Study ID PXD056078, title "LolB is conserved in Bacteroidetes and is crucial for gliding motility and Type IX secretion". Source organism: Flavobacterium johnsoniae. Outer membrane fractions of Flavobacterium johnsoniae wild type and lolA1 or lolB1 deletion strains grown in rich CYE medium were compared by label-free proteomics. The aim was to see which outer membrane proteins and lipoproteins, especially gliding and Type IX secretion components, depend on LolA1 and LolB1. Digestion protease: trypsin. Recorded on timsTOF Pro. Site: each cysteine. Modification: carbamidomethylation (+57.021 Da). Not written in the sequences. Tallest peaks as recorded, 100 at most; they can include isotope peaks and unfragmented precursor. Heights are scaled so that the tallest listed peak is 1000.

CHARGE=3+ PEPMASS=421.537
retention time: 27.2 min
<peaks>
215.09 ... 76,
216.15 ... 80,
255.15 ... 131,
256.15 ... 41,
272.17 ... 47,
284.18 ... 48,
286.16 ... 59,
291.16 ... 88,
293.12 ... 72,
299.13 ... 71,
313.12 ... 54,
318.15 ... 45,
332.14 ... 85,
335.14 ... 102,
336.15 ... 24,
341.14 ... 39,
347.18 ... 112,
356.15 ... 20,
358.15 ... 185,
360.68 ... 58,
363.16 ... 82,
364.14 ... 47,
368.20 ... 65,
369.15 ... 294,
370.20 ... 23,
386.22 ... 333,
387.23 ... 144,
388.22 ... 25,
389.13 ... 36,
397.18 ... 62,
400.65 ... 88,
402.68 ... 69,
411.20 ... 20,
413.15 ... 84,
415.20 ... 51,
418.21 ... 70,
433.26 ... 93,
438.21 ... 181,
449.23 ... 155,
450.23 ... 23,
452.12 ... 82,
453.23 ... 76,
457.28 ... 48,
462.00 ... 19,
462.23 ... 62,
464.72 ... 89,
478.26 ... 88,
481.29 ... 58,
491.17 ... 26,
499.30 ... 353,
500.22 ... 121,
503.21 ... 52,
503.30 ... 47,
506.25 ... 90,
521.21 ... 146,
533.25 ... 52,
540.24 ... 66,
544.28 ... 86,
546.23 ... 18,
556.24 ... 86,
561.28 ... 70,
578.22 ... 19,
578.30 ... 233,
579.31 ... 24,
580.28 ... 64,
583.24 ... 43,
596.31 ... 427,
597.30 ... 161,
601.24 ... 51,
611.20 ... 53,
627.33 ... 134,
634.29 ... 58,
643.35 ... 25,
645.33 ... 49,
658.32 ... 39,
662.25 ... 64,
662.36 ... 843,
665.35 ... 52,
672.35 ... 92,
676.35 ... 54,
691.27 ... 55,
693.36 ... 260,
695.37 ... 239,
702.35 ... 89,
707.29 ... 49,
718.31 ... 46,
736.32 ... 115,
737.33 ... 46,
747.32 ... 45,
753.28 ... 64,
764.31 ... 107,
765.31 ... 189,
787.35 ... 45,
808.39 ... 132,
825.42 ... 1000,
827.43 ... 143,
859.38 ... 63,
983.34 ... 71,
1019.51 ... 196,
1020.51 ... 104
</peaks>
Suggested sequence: GWGHYYLNPR
Estimated probability: 90%
Formula: C60H79N17O14
Share of listed intensity explained: 37%
Bond coverage: 6 of 9
Taxon: Flavobacterium johnsoniae
Neutral mass: 1261.589 Da
Residues the ladder does not order: G1-W2, G3-H4, P9-R10
Ions assigned:
ion	m/z
y2-NH3	255.15
y2-NH3 iso1	256.15
y2	272.17
internal-GHY	358.15
y3	386.22
y4-H2O	481.29
y4	499.30
b5-H2O	583.24
b5	601.24
y5-NH3	645.33
y5	662.36
a6	736.32
a6 iso1	737.33
b6	764.31
y6-NH3	808.39
y6	825.42
b7-H2O	859.38
y8	1019.51
y8 iso1	1020.51
Another precursor seems to contribute: FPFSASGK, 2+, precursor 420.72. Ions: y3 291.16, y5 449.23, y6 596.31, y7 693.36